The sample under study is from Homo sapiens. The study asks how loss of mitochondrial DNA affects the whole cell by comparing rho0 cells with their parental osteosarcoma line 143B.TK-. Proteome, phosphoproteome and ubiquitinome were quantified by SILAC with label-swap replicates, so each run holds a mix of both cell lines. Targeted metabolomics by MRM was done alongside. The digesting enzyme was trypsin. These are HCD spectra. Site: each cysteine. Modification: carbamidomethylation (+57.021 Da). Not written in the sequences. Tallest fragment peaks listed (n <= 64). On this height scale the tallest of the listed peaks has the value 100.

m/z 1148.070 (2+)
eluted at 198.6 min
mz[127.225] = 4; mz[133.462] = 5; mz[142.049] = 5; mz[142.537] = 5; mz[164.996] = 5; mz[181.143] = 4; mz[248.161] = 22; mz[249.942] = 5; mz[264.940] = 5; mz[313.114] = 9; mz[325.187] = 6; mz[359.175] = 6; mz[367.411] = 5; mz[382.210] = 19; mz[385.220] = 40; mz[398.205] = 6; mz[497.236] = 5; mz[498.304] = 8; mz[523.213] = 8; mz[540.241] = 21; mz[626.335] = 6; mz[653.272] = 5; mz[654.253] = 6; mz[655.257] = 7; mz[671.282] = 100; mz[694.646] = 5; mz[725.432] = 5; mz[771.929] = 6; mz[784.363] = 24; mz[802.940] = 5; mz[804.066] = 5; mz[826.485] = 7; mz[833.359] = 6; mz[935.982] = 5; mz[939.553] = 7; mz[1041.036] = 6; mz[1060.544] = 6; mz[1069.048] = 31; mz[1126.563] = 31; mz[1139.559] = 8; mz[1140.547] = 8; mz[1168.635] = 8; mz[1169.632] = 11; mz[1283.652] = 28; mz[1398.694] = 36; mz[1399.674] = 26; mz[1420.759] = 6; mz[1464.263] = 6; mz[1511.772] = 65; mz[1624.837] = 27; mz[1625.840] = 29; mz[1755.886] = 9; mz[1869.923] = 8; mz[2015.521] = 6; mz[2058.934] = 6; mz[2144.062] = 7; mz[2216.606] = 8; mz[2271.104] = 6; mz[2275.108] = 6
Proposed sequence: (+43.01)-DGPLNMILDDGGDLTNLIHTK [0.99]
Modifications: carbamylation on the N-terminus; Explained intensity: 71%; Bonds covered: 15 of 20; Protein: Adenosylhomocysteinase (AHCY, P23526); Residues: 122-142; Taxon: Homo sapiens; Observed mass: 2294.125 Da; Stretches of unproven order: G2-P3, G11-D13, N16-L17, T20-K21
Peak annotations:
248.161 y2
313.114 b3
325.187 internal PLN
359.175 internal LNM
382.210 internal GPLN
385.220 y3
498.304 y4
523.213 b5-17
540.241 b5
653.272 b6-18
654.253 b6-17
671.282 b6
725.432 y6
784.363 b7
826.485 y7
939.553 y8
1060.544 y20-17^2
1069.048 y20^2
1139.559 precursor-17^2
1168.635 y11
1169.632 y11 13C
1283.652 y12
1398.694 y13
1511.772 y14
1624.837 y15
1625.840 y15 13C
1755.886 y16
1869.923 y17